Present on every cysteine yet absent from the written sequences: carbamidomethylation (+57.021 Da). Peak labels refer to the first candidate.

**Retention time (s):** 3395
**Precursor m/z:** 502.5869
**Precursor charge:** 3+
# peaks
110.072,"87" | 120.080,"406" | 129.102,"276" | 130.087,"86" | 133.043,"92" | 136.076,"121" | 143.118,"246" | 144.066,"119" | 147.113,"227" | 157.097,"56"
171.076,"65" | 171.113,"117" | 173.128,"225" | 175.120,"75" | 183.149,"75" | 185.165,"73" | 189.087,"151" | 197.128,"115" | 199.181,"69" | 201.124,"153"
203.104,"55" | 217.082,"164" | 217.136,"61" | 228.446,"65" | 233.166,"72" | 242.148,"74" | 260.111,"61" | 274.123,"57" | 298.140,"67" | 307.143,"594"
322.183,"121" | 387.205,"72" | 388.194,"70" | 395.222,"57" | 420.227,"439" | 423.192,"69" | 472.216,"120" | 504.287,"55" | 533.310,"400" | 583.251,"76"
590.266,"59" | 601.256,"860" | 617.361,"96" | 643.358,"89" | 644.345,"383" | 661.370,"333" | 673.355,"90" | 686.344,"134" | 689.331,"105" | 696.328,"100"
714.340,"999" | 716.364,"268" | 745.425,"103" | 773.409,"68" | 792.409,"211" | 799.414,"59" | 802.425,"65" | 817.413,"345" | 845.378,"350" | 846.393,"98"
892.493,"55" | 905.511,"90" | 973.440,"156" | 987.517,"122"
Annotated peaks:
714.340 b6
601.256 b5
307.143 y2
420.227 y3
533.310 y4
644.345 y5-NH3
845.378 b7
661.370 y5
129.102 y1-H2O
147.113 y1
792.409 y6
973.440 b8
686.344 a6
472.216 b4
696.328 b6-H2O
133.043 C(cam) immonium
130.087 y1-NH3
583.251 b5-H2O
242.148 internal QI
387.205 internal ILC
388.194 y6-NH3++
423.192 b7++
274.123 internal LC
Putative peptide: ERGEELMQILCK
Confidence: near certain
Close rivals: none close
Modified residues: only the fixed ones
Formula: C62H108N18O21S2
Calculated mass: 1504.7378 Da
Order taken from the database: E1-E4

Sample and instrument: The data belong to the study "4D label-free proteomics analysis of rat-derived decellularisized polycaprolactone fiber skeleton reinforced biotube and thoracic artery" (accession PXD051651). Organism(s): Rattus norvegicus. Experimental condition: material: decellularized polycaprolactone fiber reinforced biotube. Digest: trypsin. Acquired on Orbitrap Fusion with HCD.